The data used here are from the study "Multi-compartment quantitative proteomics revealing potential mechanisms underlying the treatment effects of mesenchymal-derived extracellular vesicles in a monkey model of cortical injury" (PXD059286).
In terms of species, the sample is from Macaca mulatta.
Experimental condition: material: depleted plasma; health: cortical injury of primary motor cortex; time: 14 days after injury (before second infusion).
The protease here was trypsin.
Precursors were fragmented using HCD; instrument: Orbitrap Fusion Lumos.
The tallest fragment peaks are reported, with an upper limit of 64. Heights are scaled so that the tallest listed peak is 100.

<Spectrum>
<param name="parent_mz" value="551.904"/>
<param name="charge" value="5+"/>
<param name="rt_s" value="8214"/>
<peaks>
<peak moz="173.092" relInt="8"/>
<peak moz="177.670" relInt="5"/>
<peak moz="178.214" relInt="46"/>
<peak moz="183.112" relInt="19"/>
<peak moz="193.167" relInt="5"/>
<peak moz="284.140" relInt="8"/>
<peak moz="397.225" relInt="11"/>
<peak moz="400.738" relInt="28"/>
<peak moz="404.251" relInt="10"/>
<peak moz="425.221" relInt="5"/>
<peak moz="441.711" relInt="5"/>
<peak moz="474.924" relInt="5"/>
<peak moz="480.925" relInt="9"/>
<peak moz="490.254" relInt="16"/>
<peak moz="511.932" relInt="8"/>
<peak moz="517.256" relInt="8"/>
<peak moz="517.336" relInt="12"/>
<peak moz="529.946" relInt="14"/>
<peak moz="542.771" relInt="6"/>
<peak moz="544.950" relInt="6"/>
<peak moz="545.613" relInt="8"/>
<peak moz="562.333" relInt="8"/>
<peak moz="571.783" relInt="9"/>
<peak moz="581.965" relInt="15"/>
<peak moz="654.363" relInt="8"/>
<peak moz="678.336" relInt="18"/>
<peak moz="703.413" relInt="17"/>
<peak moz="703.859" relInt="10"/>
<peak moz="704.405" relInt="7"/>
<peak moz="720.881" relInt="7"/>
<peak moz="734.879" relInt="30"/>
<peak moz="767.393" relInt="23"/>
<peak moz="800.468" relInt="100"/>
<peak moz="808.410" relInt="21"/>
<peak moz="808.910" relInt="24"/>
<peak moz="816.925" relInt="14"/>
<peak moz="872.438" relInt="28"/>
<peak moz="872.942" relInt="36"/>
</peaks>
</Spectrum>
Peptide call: (-17.03)-QVPAHARDFHVNLFQVLPWLKEK (strong)
Molecular formula: C131H195N35O31 | Theoretical neutral mass: 2754.4758 Da | Share of listed intensity explained: 68% | Order taken from the database: Q1-H10, V11-N12, V16-L17, K21-K23
Explained peaks:
183.112	a2
284.140	PW internal
397.225	LPW internal
400.738	y6 2+
404.251	y3
490.254	b13 3+
517.336	y4
562.333	y9-NH3 2+
571.783	b10 2+
581.965	b15 3+
654.363	PWLKE internal
678.336	b12 2+
703.413	y5
734.879	b13 2+
800.468	y6
808.410	b14 2+
808.910	b14 2+ iso1
872.438	b15 2+
872.942	b15 2+ iso1